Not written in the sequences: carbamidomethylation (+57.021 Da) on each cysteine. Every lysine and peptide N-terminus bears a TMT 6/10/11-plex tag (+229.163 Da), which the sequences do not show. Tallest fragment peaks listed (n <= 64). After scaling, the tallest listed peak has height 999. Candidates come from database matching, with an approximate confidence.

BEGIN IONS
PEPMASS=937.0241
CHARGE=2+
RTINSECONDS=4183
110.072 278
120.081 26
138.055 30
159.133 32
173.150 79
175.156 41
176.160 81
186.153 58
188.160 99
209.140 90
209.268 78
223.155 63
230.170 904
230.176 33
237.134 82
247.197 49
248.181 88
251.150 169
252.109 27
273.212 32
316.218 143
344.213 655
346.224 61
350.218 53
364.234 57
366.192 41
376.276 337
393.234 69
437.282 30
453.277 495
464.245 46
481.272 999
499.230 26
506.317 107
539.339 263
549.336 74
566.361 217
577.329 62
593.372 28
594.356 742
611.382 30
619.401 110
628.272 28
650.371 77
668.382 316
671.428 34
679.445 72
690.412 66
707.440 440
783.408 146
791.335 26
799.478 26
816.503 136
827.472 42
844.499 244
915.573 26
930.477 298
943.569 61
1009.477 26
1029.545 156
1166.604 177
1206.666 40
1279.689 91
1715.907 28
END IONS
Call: NHLLHVFDEYK
Chance of being right: 99%
Modified residues: only the fixed ones; Formula: C82[13C]8H135N19[15N]2O22; Calculated monoisotopic mass: 1872.0300 Da; Error: +2.0 ppm; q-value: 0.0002; Source protein: Annexin A4 (ANXA4, P09525); Taxon: Homo sapiens; Observed mass: 1872.034 Da
Peaks accounted for: 110.07: imm H; 120.08: imm F; 209.14: internal-HV-CO; 223.16: internal-HL-CO; 230.17: intact tag; 237.13: internal-HV; 251.15: internal-HL; 316.22: a1; 344.21: b1; 350.22: internal-LHV; 364.23: internal-HLL; 376.28: y1; 453.28: a2; 464.25: b2-NH3; 481.27: b2; 499.23: internal-HVFD; 539.34: y2; 566.36: a3; 577.33: b3-NH3; 594.36: b3; 650.37: y3-H2O; 668.38: y3; 679.45: a4; 690.41: b4-NH3; 707.44: b4; 783.41: y4; 816.50: a5; 827.47: b5-NH3; 844.50: b5; 915.57: a6; 930.48: y5; 943.57: b6; 1029.55: y6; 1166.60: y7; 1279.69: y8

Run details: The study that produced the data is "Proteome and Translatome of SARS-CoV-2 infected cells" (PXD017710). Taxonomy: Homo sapiens. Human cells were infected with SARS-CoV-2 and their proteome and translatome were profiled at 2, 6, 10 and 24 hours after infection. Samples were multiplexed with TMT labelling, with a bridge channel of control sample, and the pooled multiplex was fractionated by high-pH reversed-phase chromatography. Sample details: run type: fraction series; material: cells; fraction: 5. Protease for the digest: trypsin. How were the spectra acquired? On Q Exactive HF, using HCD.